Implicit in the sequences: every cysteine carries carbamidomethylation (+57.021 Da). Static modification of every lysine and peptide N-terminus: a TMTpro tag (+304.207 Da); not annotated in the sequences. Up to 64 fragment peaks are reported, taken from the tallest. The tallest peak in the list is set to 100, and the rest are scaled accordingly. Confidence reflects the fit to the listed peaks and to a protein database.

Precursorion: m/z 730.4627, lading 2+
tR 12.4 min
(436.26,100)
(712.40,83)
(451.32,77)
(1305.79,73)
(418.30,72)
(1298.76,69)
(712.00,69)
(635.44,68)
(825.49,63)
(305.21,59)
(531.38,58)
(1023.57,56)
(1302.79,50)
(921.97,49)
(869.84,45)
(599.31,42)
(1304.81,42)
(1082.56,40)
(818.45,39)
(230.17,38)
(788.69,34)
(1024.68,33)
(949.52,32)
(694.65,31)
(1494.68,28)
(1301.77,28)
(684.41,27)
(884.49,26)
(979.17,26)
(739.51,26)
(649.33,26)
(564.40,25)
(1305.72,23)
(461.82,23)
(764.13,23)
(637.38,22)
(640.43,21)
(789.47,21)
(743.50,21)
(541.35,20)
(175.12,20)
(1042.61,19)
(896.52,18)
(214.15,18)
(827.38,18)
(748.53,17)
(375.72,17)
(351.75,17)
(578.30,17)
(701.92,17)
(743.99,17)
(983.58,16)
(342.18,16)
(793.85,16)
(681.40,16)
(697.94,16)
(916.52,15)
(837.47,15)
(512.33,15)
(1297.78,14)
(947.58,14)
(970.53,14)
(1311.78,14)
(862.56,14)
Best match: MYLLALK
Certainty: 99%
PTMs: only the fixed ones
Theoretical neutral mass: 1458.9129 Da
Precursor mass error: -1.4 ppm
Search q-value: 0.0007
From protein: Microsomal triglyceride transfer protein large subunit (MTTP, P55157)
Precursor neutral mass: 1458.911 Da
Residues the ladder does not order: none
Assignments:
(436.26,100) (b1)
(712.40,83) (b3)
(451.32,77) (y1)
(1305.79,73) (none)
(418.30,72) (none)
(1298.76,69) (none)
(712.00,69) (none)
(635.44,68) (y3)
(825.49,63) (b4)
(305.21,59) (intact tag)
(531.38,58) (none)
(1023.57,56) (none)
(1302.79,50) (none)
(921.97,49) (none)
(869.84,45) (none)
(599.31,42) (b2)
(1304.81,42) (none)
(1082.56,40) (none)
(818.45,39) (none)
(230.17,38) (none)
(788.69,34) (none)
(1024.68,33) (y6)
(949.52,32) (none)
(694.65,31) (none)
(1494.68,28) (none)
(1301.77,28) (none)
(684.41,27) (a3)
(884.49,26) (none)
(979.17,26) (none)
(739.51,26) (none)
(649.33,26) (none)
(564.40,25) (y2)
(1305.72,23) (none)
(461.82,23) (none)
(764.13,23) (none)
(637.38,22) (none)
(640.43,21) (none)
(789.47,21) (none)
(743.50,21) (none)
(541.35,20) (none)
(175.12,20) (none)
(1042.61,19) (none)
(896.52,18) (b5)
(214.15,18) (none)
(827.38,18) (none)
(748.53,17) (y4)
(375.72,17) (none)
(351.75,17) (none)
(578.30,17) (none)
(701.92,17) (none)
(743.99,17) (none)
(983.58,16) (none)
(342.18,16) (none)
(793.85,16) (none)
(681.40,16) (none)
(697.94,16) (none)
(916.52,15) (none)
(837.47,15) (none)
(512.33,15) (none)
(1297.78,14) (none)
(947.58,14) (none)
(970.53,14) (none)
(1311.78,14) (none)
(862.56,14) (none)

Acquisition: The sample analysed here came from Homo sapiens. Sample details: run type: fraction series; material: spinal cord tissue; extract: high-pH reversed-phase peptide fraction; fraction: 54. Peptides were produced with trypsin as the protease. Run on Orbitrap Astral, fragmented with HCD.